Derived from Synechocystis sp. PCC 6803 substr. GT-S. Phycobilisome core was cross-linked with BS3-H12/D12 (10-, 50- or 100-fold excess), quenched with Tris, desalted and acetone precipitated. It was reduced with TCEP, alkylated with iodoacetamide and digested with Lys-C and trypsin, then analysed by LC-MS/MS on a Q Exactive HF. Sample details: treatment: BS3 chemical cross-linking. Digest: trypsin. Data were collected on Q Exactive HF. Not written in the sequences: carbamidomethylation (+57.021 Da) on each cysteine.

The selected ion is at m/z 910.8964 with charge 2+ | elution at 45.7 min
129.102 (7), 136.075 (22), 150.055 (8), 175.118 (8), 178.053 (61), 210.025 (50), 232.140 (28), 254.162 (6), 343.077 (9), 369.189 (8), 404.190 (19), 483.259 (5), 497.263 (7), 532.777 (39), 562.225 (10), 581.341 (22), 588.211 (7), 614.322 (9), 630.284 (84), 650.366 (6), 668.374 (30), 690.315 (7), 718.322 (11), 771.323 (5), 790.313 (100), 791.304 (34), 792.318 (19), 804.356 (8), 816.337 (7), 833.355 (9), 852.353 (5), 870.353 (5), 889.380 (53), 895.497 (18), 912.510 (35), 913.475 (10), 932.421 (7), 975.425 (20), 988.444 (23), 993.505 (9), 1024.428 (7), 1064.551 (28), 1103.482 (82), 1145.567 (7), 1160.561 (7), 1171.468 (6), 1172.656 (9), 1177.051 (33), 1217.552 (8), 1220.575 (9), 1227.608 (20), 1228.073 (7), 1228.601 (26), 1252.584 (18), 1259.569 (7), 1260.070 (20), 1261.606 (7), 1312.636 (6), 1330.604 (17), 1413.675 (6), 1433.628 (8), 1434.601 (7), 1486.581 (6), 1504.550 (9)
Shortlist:
1) VSGSCNIDVVCPEGDGR 0.99
Formula: C71H117N23O29S2
Monoisotopic mass: 1819.7829 Da
Error: -2.6 ppm
Matched intensity: 38%
Bonds covered: 9 of 16
Protein match: Protease 1 (P15636)
Location: 207-223
Species: Achromobacter lyticus
Precursor neutral mass: 1819.778 Da
Specificity: one end was not made by the enzyme
Marked peaks: y7 (790.313) | y6 (630.284) | y10 (1103.482) | y8 (889.380) | y2 (232.140) | y9 (988.444) | y4 (404.190) | y12 (1330.604) | b7 (718.322) | b8 (833.355) | y1 (175.118) | b6-17 (588.211) | b9 (932.421) | y16-18^2+ (852.353)